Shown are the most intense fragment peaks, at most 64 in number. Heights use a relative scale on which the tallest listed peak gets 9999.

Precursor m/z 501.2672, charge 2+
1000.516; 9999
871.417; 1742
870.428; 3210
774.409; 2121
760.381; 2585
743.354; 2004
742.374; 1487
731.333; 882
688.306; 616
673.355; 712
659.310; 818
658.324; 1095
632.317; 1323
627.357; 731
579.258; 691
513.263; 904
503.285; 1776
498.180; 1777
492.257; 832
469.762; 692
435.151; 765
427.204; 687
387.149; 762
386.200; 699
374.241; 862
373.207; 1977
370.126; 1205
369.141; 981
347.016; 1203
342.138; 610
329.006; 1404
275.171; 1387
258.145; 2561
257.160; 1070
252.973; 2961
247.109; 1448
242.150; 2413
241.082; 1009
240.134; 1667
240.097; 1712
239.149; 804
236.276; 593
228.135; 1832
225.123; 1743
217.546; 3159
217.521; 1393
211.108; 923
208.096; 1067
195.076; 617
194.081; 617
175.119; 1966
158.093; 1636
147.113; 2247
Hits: {"LQQEEVQK": 0.99}
PTMs: none; Chemical formula: C42H72N12O16; Monoisotopic mass: 1000.5189 Da; Precursor error: +0.9 ppm; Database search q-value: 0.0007; Protein: Kinectin (KTN1, Q86UP2); Species: Homo sapiens; Observed mass: 1000.520 Da; Order not fixed by the main ion series: L1-Q2
Fragment assignments:
1000.516; 9999 unassigned
871.417; 1742 y7-NH3
870.428; 3210 y7-H2O
774.409; 2121 unassigned
760.381; 2585 y6
743.354; 2004 y6-NH3
742.374; 1487 y6-H2O
731.333; 882 unassigned
688.306; 616 unassigned
673.355; 712 unassigned
659.310; 818 unassigned
658.324; 1095 unassigned
632.317; 1323 y5
627.357; 731 unassigned
579.258; 691 unassigned
513.263; 904 unassigned
503.285; 1776 y4
498.180; 1777 unassigned
492.257; 832 precursor-H2O²⁺
469.762; 692 unassigned
435.151; 765 unassigned
427.204; 687 unassigned
387.149; 762 internal QEE
386.200; 699 unassigned
374.241; 862 y3
373.207; 1977 unassigned
370.126; 1205 unassigned
369.141; 981 internal QEE-H2O
347.016; 1203 unassigned
342.138; 610 unassigned
329.006; 1404 unassigned
275.171; 1387 y2
258.145; 2561 y2-NH3
257.160; 1070 y2-H2O
252.973; 2961 unassigned
247.109; 1448 unassigned
242.150; 2413 b2
241.082; 1009 unassigned
240.134; 1667 unassigned
240.097; 1712 unassigned
239.149; 804 unassigned
236.276; 593 unassigned
228.135; 1832 unassigned
225.123; 1743 b2-NH3
217.546; 3159 unassigned
217.521; 1393 unassigned
211.108; 923 unassigned
208.096; 1067 unassigned
195.076; 617 unassigned
194.081; 617 unassigned
175.119; 1966 unassigned
158.093; 1636 unassigned
147.113; 2247 y1

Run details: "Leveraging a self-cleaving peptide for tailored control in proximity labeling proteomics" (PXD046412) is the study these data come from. Taxonomy: Homo sapiens. Sample conditions: material: cells; extract: streptavidin pull-down of biotinylated proteins. Protease for the digest: trypsin. Which instrument? Q Exactive HF. Fragment m/z values are singly charged equivalents where a charge could be assigned, and as recorded otherwise.